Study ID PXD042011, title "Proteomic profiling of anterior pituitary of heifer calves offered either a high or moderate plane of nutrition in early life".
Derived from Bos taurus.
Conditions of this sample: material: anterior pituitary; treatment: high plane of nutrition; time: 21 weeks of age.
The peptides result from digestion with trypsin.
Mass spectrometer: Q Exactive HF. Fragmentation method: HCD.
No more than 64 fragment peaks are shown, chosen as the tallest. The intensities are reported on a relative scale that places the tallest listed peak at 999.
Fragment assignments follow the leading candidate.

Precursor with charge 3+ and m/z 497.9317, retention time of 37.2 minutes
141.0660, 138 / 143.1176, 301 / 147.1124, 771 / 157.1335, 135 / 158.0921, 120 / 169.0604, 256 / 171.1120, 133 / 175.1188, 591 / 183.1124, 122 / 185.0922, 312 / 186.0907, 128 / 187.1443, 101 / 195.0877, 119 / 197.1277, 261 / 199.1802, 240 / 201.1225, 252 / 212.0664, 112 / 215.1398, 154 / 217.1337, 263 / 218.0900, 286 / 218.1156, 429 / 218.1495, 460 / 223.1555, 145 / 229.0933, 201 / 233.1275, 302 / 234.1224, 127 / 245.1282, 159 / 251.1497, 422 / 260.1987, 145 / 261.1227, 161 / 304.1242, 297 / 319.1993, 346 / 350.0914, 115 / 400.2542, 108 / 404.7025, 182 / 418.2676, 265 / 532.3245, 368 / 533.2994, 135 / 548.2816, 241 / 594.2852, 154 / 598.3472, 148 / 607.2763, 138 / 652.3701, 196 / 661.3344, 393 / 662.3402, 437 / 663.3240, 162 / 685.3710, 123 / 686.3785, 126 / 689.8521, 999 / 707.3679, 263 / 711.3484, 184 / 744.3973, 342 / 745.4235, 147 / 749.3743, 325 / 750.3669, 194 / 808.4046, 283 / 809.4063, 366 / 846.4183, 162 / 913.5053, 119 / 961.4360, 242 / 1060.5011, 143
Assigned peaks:
m/z 147.1124: y1 +K
m/z 218.1495: y2 +A
m/z 319.1993: y3 +T
m/z 418.2676: y4 +V
m/z 533.2994: y5 +D
m/z 662.3402: y6 +E
m/z 661.3344: y11++
m/z 689.8521: y12++ +G
m/z 171.1120: b2 +IG
m/z 201.1225: y2-NH3
m/z 400.2542: y4-H2O
m/z 143.1176: a2
Potential peptides:
- IGIFRQDEDVTAK [confident, 99%]
Molecular formula: C65H106N18O22 | Calculated monoisotopic mass: 1490.7729 Da | Error: +0.2 ppm | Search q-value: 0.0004 | Observed mass: 1490.773 Da | Residues the ladder does not order: I3-D7